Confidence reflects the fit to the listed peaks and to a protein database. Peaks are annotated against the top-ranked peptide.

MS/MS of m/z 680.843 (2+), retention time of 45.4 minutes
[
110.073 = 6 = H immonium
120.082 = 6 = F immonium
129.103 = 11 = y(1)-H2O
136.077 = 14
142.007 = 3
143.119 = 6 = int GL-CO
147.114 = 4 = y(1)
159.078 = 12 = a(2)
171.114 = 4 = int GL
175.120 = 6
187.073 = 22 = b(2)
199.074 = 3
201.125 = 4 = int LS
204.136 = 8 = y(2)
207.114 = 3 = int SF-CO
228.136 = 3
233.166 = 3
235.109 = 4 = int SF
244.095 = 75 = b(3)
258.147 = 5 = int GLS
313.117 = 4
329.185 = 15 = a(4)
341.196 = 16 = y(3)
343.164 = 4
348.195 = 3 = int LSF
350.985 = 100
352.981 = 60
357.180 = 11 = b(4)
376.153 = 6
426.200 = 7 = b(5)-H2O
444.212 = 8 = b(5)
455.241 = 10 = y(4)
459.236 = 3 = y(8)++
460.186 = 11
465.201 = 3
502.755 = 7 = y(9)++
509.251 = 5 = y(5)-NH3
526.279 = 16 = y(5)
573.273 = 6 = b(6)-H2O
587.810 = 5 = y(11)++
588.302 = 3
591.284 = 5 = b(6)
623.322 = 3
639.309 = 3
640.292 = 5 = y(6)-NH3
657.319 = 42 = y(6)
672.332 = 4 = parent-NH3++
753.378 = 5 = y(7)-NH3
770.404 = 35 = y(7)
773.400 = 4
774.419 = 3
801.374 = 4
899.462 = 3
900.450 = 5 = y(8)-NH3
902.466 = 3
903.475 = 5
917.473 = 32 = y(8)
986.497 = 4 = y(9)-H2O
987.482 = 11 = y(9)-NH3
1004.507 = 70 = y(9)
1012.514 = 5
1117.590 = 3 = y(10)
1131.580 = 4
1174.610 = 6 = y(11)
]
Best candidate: DAGLSFIMANHGK (confidence 0.99)
PTMs: none; Molecular formula: C59H93N17O18S; Monoisotopic mass: 1359.6605 Da; Explained intensity: 66%; Protein: tRNA (guanine(10)-N(2))-methyltransferase TRMT11 (TRMT11, Q7Z4G4); Residues whose order the peaks leave open: D1-A2

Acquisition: The biological source of the sample is Homo sapiens. Fragment ions were generated by HCD.